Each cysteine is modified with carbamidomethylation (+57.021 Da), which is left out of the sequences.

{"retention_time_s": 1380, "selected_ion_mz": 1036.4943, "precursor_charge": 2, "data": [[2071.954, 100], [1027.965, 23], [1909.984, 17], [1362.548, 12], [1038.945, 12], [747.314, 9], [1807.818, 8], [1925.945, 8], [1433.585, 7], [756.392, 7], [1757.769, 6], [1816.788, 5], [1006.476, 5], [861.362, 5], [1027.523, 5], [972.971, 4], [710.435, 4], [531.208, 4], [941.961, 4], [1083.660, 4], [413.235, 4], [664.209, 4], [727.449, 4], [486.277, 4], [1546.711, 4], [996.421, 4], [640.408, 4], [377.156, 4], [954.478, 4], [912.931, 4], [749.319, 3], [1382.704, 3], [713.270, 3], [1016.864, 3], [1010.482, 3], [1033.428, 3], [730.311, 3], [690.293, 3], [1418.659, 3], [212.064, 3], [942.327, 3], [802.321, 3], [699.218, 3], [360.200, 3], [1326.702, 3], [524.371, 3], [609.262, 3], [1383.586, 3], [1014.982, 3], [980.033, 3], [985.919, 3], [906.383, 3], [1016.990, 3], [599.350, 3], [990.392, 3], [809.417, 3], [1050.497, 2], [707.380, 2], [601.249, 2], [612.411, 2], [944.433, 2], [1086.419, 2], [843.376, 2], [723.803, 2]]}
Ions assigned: 1027.965 -> prec-NH3(2+), 1362.548 -> y12, 747.314 -> y7, 1807.818 -> b17-NH3, 1925.945 -> b18, 1433.585 -> y13, 1757.769 -> y16-NH3, 861.362 -> y8, 710.435 -> b7, 413.235 -> b4, 1546.711 -> y14, 954.478 -> b18-H2O(2+), 912.931 -> b17(2+), 1382.704 -> b13, 690.293 -> y6, 990.392 -> y9, 944.433 -> y17(2+)
Sequences that fit:
* ALLDILADEKENGPEDTTQ, probability 0.99
Modified residues: none
Molecular formula: C87H142N22O36
Error: -10.4 ppm
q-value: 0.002
Neutral mass: 2070.974 Da
Peptide ends: one end was not made by the enzyme
Order taken from the database: A1-L2, L3-D4, D8-K10, P14-T17

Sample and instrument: Digestion protease: trypsin. The mass spectrometer was timsTOF Pro.